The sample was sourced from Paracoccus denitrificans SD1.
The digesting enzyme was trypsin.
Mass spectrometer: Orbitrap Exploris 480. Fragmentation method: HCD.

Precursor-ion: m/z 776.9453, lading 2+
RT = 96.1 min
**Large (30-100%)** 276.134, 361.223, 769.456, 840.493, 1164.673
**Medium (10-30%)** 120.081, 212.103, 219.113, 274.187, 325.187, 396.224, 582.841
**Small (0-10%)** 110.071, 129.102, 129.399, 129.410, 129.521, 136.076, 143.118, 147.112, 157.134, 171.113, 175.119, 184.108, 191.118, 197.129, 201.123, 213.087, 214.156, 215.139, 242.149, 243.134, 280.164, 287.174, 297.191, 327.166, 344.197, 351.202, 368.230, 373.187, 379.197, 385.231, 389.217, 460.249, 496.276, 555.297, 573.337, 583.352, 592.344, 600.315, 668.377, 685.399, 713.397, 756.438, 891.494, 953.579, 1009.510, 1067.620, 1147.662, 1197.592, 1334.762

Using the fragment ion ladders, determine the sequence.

The precursor is at m/z 776.9453, its charge is 2+, and its neutral mass is 1551.876 Da.

y ladder, read from the C-terminal end, beginning with water plus a proton (19.018):
y1 175.119: +156.101 = R
y2 274.187: +99.068 = V
y ion 460.249: +186.062 = maybe W, or A + D, or E + G; order not shown
y ion 573.337: +113.088 = L/I
y ion 769.456: +196.119 = maybe P + V; order not shown
y ion 840.493: +71.037 = A
y ion 953.579: +113.086 = L/I
y ion 1067.620: +114.041 = N
MH+ minus the last y ion: 485.26 = an unassigned stretch

The b series goes from the N-terminus, and its starting value is a proton (1.007):
b2 219.113: +218.106 = maybe A + F; order not shown
b3 276.134: +57.021 = G
b4 389.217: +113.083 = L/I
b6 600.315: +211.098 = maybe N + P; order not shown
b7 713.397: +113.082 = L/I
b ion 1164.673: +451.276 = an unassigned stretch
What is left from the last b ion to MH+ less water: 370.20 = an unassigned stretch

Joining the ladders at b 389.217 and y 1067.620: 97.05 = P
Joining the ladders at b 1164.673 and y 460.249: 71.03 = A
Joining the ladders at b 1164.673 and y 274.187: 115.03 = D

Partial sequence: [218.106 Da]GLPNLA[196.119 Da]LADVR. Each L may be isoleucine.

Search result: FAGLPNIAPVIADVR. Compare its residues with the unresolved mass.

- FA: calculated 218.106, observed 218.106
- PV: calculated 196.121, observed 196.119
The whole peptide comes to 1551.877 Da, against 1551.876 measured.

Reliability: very strong
Identified fragments:
  120.081 imm F
  143.118 int(GL-CO)
  171.113 int(GL)
  175.119 y1
  184.108 int(PN-CO)
  191.118 a2
  197.129 int(PV)
  212.103 int(PN)
  219.113 b2
  242.149 int(AGL)
  274.187 y2
  276.134 b3
  325.187 int(LPN)
  361.223 a4
  385.231 y7 2+
  389.217 b4
  396.224 int(PNIA)
  460.249 y4
  496.276 int(PVIAD)
  573.337 y5
  582.841 y11 2+
  592.344 int(PNIAPV)
  600.315 b6
  685.399 a7
  713.397 b7
  769.456 y7
  840.493 y8
  953.579 y9
  1067.620 y10
  1147.662 b12-NH3
  1164.673 b12